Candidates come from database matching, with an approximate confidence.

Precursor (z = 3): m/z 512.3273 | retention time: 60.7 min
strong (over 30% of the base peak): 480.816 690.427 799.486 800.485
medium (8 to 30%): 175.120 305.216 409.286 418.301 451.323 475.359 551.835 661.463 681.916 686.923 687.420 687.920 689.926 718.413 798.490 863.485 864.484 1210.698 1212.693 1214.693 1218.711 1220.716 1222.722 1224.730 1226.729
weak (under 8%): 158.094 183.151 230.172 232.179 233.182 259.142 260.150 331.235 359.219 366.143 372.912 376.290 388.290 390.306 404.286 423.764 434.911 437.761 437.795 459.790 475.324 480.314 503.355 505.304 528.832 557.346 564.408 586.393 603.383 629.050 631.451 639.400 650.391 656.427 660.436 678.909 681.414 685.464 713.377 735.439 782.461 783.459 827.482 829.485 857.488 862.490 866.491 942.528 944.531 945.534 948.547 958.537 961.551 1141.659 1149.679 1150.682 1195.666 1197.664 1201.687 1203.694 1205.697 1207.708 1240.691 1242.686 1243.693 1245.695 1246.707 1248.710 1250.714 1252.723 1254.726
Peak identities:
| m/z | ion |
|---|---|
| 451.32 | y1 |
| 564.41 | y2 |
| 661.46 | y3 |
| 331.24 | y3++ |
| 409.29 | y4++ |
| 418.30 | b1 |
| 475.32 | b2 |
| 603.38 | b3 |
| 718.41 | b4 |
| 437.76 | b5++ |
| 857.49 | b5-NH3 |
| 390.31 | a1 |
| 305.22 | tag ion |
Potential peptides:
1. [TMTpro]-LGQDRPIK[TMTpro], probability 90%
PTMs: a TMTpro tag on the N-terminus and a TMTpro tag on K8
Theoretical neutral mass: 1533.9488 Da
Share of listed intensity explained: 12%
Source protein: F-box-like/WD repeat-containing protein TBL1XR1 (Tbl1xr1, Q8BHJ5)
Location: 336-343
Precursor neutral mass: 1533.960 Da

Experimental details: The material is from Mus musculus. Hippocampal tissue fractions run on short gels, in-gel trypsin digestion, TMT18-plex labelling, pooled, basic pH RP fractionation, nano C18 90 min gradient LC-MS/MS on Orbitrap Exploris 480, data-dependent HCD. Sample conditions: run type: fraction series; material: hippocampus; fraction: 6. Peptides were produced with trypsin as the protease. MS2 spectra: HCD, acquired on Orbitrap Exploris 480.